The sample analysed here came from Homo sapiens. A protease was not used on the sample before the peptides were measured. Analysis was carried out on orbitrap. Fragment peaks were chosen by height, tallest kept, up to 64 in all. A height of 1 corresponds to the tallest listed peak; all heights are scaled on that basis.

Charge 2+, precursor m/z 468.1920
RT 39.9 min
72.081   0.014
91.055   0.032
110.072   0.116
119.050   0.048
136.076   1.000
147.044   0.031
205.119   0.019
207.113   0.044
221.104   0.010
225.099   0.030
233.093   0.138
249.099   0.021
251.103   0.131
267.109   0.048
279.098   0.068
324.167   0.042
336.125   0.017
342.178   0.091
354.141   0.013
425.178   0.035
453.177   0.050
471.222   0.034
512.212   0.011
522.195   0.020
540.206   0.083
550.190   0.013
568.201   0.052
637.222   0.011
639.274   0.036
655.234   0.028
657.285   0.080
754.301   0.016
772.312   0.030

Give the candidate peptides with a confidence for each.
YDGEEHSV
Reliability: 0.99

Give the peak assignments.
205.12: y(2), 342.18: y(3), 471.22: y(4), 657.29: y(6), 772.31: y(7), 279.10: b(2), 324.17: y(3)-H2O, 639.27: y(6)-H2O, 754.30: y(7)-H2O, 251.10: a(2), 225.10: internal HS, 249.10: internal EH-H2O, 267.11: internal EH, 354.14: internal EHS, 453.18: internal GEEH, 72.08: imm V, 110.07: imm H, 136.08: imm Y

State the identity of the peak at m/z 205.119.
The ion observed at m/z 205.119 is y(2). It represents the last 2 residues (SV), charge 1+.